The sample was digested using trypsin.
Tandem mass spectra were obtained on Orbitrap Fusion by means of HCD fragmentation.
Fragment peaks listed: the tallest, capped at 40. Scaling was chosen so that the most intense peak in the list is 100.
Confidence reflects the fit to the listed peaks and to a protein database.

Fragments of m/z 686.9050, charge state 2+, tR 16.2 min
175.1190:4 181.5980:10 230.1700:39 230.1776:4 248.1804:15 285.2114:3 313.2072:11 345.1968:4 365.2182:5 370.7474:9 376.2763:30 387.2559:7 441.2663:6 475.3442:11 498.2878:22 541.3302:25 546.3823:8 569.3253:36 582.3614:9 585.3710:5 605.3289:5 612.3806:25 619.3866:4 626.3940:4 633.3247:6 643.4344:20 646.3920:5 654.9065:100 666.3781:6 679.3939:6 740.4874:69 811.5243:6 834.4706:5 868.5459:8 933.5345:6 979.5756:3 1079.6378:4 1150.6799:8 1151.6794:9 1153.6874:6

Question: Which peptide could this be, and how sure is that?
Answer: [TMT6plex]-M[Oxidation]QGAPPAVK[TMT6plex], high

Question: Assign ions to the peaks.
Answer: 376.2763 [y1], 475.3442 [y2], 546.3823 [y3], 643.4344 [y4], 740.4874 [y5], 370.7474 [y5^2+], 811.5243 [y6], 868.5459 [y7], 633.3247 [b4], 979.5756 [y8-NH3], 441.2663 [b2-CH4SO], 498.2878 [b3-CH4SO], 569.3253 [b4-CH4SO], 666.3781 [b5-CH4SO], 834.4706 [b7-CH4SO], 933.5345 [b8-CH4SO], 605.3289 [a4], 654.9065 [precursor-CH4SO^2+], 365.2182 [internal PPAV], 230.1700 [intact tag]

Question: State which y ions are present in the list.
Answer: y1, y2, y3, y4, y5, y6 and y7.